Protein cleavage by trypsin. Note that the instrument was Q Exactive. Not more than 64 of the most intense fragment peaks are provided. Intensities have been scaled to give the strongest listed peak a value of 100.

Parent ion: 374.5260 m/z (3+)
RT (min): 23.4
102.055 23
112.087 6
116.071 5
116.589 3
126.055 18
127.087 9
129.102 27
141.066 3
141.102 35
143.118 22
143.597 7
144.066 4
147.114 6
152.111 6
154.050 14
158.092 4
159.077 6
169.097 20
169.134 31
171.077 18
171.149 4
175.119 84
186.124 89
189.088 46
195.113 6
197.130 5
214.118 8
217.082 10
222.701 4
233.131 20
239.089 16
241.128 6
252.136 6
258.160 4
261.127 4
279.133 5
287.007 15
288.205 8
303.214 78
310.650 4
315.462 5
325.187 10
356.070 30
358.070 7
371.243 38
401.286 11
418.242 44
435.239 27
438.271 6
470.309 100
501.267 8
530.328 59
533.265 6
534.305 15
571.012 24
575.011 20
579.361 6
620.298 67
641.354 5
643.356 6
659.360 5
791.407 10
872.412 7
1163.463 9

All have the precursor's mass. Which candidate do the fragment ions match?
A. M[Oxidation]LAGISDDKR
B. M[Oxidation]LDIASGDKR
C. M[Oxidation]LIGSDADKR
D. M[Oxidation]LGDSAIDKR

Candidate A, M[Oxidation]LAGISDDKR. Match counts for b and y ions: 8 for A, 5 for B, 5 for C and 5 for D.

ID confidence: 0.99
Labelled peaks:
mz,ion
112.087,Imm-R-NH3
143.597,y2-NH3++
152.111,y2++
158.092,y1-NH3+
175.119,y1+
197.130,b2-CH4SO+
233.131,a2+
261.127,b2+
303.214,y2+
310.650,y5++
325.187,b4-CH4SO+
418.242,y3+
438.271,b5-CH4SO+
533.265,y4+
620.298,y5+